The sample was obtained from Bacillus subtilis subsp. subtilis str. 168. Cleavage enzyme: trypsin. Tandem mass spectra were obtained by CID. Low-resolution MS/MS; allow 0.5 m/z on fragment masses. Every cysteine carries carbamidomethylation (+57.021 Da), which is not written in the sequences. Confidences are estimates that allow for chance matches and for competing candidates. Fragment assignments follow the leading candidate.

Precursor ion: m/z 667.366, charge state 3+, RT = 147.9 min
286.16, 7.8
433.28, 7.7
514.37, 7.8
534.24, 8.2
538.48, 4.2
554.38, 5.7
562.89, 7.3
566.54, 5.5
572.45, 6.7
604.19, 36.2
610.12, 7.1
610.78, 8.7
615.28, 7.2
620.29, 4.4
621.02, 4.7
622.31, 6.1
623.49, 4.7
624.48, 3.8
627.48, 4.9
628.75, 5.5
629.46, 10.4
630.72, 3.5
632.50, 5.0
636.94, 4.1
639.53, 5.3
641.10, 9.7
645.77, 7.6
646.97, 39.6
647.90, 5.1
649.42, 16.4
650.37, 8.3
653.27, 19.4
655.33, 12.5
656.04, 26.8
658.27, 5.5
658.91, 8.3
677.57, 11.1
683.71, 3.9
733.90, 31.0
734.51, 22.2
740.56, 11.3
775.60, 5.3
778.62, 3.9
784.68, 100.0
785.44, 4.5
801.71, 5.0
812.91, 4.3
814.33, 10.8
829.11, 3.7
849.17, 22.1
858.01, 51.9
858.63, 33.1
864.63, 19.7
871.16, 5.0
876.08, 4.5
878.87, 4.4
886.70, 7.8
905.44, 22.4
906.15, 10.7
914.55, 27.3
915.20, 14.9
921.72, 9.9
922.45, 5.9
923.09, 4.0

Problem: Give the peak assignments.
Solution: {"514.37": "y5", "627.48": "y6", "740.56": "y7", "562.89": "y11++", "677.57": "y13++", "733.90": "y14++", "784.68": "y15++", "858.01": "y16++", "914.55": "y17++", "286.16": "b2", "433.28": "b3", "849.17": "y16-H2O++", "629.46": "b5-H2O", "534.24": "b4 or y10++", "905.44": "a8 or y17-H2O++"}

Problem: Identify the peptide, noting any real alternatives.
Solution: {"[Carbamyl]-ELFTLNDGLDVLIPRGGK": "85%"}

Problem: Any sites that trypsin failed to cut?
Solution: Missed sites: 1, after R15.

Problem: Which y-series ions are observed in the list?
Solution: y5, y6, y7, y11, y13, y14, y15, y16 and y17.